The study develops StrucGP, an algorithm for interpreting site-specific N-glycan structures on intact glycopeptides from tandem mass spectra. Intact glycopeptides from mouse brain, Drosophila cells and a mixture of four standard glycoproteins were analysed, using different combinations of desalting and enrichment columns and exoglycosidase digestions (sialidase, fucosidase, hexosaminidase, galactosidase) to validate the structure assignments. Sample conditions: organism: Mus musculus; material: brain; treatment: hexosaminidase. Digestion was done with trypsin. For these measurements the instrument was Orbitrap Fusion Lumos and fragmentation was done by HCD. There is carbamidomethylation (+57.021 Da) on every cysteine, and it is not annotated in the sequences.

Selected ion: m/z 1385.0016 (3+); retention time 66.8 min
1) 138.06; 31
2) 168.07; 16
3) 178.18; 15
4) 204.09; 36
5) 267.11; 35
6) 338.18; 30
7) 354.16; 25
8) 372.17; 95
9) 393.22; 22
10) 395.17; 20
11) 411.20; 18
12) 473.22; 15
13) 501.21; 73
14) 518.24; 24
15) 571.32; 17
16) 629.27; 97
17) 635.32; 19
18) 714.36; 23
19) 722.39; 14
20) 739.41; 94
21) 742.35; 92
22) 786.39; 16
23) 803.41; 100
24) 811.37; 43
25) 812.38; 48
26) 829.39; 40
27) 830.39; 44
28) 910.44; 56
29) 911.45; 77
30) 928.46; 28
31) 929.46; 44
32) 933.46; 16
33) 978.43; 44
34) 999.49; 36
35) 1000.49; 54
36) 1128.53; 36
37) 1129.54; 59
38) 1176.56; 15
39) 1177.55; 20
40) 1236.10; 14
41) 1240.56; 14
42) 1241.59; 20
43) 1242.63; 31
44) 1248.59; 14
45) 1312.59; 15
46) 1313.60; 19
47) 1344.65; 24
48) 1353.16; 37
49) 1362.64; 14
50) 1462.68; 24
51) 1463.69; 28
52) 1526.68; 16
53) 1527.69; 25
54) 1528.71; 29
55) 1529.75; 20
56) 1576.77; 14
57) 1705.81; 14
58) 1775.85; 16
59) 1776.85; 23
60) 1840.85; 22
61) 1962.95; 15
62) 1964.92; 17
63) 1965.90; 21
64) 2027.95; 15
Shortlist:
- VKEENSEISVNAGGIPEQIQSLSVHDSQAQPNANEDYR: 60%
- something else: 40%
Identified fragments: 911.45 (b8-H2O) | 929.46 (b8) | 978.43 (y8) | 338.18 (y2) | 1462.68 (y27(2+)) | 1313.60 (y23(2+))
Probable co-eluting peptide: AYHEQLSVAEITNACFEPANQM[+15.9949]VK, charge 2, m/z 1383.65; its peaks: 372.17 (b3) | 393.22 (y3) | 501.21 (b4) | 629.27 (b5) | 635.32 (y5) | 742.35 (b6) | 803.41 (y7) | 829.39 (b7) | 928.46 (b8) | 999.49 (b9) | 1128.53 (b10)